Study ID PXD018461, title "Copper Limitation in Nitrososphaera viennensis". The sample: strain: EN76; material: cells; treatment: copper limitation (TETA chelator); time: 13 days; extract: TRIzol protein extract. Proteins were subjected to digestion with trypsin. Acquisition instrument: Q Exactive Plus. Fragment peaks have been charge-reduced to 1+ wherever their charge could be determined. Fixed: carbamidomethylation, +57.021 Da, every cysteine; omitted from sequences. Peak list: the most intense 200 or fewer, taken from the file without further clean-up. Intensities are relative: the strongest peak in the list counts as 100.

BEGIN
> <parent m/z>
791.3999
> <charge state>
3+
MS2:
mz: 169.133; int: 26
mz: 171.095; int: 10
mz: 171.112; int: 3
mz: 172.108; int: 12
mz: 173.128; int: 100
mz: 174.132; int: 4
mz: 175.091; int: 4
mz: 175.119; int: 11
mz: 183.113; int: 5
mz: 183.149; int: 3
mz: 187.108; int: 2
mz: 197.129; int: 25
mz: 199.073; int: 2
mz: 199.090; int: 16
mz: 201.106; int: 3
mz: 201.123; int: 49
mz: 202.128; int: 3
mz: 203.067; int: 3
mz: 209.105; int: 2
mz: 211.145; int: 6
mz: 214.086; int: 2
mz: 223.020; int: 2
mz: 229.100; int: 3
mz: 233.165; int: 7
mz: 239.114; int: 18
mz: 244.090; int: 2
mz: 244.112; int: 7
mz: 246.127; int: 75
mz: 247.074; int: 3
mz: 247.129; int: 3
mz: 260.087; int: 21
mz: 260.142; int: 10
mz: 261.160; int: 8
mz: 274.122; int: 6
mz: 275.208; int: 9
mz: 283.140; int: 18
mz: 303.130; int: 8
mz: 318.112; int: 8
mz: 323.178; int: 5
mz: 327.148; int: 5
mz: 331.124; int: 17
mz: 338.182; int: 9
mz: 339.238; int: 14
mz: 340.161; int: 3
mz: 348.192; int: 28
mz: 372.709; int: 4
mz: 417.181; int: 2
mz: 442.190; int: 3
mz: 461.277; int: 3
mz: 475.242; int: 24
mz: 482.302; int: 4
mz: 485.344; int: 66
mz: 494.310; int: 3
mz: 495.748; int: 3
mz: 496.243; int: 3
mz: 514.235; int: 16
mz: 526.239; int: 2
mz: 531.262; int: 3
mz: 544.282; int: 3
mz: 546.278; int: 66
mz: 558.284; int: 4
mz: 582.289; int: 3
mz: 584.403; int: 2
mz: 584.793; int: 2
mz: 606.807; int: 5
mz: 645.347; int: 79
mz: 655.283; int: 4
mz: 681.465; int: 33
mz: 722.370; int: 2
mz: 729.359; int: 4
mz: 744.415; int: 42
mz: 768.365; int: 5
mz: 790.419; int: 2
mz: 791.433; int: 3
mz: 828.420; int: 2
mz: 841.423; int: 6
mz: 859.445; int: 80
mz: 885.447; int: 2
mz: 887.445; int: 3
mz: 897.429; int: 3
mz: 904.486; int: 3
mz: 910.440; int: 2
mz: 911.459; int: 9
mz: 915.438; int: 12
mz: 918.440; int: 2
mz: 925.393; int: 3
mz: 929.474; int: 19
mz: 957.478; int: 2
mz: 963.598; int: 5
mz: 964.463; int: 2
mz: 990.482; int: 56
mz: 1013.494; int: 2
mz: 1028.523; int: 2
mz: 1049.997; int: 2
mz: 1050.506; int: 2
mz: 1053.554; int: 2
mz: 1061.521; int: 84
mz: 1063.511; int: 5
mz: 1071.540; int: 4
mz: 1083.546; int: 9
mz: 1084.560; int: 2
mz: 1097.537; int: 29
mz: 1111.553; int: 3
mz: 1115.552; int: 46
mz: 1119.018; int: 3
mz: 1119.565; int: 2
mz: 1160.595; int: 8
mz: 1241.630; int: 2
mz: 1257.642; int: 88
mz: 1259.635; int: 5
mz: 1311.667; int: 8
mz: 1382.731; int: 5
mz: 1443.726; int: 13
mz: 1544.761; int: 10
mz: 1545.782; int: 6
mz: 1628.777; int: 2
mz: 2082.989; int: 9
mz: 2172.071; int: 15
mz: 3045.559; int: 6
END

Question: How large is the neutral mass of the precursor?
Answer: Taking the proton mass 1.00728 off the m/z and then multiplying by 3 gives 2371.178 Da.

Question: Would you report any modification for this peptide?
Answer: No, there is none to report.

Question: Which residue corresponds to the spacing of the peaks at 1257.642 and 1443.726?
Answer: A residue mass of 186.079, that of tryptophan (W), matches the observed gap of 186.084.

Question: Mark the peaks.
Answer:
ion	m/z
y1 +R	175.119
y2 +Y	338.182
y3 +H	475.242
y4 +A	546.278
y5 +V	645.347
y5^2	323.178
y6 +V	744.415
y6^2	372.709
y7 +D	859.445
y8 +M	990.482
y8^2	495.748
y9 +A	1061.521
y9^2	531.262
y10 +V	1160.595
y11 +P	1257.642
y12 +W	1443.726
y12^2	722.370
y13 +T	1544.761
y14^2 +H	841.423
y18	2172.071
b2 +SL	201.123
b3 +F	348.192
b4 +L	461.277
b7 +ETH	828.420
b8 +T	929.474
b9 +W	1115.552
b9^2	558.284
b10^2 +P	606.807
b11 +V	1311.667
b14 +AMD	1628.777
b2-H2O	183.113
b8-H2O	911.459
b9-H2O	1097.537
a2	173.128
int(PV-CO)	169.133
int(VA)	171.112
int(PV)	197.129
int(AH)	209.105
int(LF-CO)	233.165
int(TH)	239.114
int(MD)	247.074
int(LF)	261.160
int(AMD)	318.112
int(THT)	340.161
int(VAMD)	417.181
int(PVAMD)	514.235
int(THTW)	526.239
a2 M+1	174.132
b2 M+1	202.128

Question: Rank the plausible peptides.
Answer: SLFLETHTWPVAMDVVAHYR, 0.99

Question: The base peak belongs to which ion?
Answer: Ion a2 is the peak at m/z 173.128: the first 2 residues (SL), charge 1+, minus CO.